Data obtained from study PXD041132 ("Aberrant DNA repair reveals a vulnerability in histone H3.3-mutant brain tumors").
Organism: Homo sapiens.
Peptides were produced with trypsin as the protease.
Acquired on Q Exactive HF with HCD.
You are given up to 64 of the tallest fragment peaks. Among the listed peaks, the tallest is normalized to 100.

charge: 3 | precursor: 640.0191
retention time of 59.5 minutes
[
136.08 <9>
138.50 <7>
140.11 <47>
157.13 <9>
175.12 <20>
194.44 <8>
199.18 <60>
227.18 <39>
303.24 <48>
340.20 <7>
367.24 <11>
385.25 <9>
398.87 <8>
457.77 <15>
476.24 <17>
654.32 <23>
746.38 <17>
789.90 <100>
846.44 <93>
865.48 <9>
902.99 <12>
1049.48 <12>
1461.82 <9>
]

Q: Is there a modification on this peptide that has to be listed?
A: Yes, as follows: propionylation on K5.

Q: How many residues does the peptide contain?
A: It contains 15 residues.

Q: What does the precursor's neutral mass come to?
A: In daltons, 1917.035, from (m/z − 1.00728) × 3.

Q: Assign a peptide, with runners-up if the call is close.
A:
#1 LLISK(prop)LQDEFENRTR (very likely, 90%)

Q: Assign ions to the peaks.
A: 175.12 is y1 | 199.18 is a2 | 227.18 is b2 | 367.24 is internal ISK(prop)-H2O | 385.25 is internal ISK(prop) | 476.24 is y7 2+ | 654.32 is y10 2+ | 746.38 is y11 2+ | 789.90 is y12 2+ | 846.44 is y13 2+ | 902.99 is y14 2+ | 1049.48 is y8-NH3

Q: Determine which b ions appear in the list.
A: b2.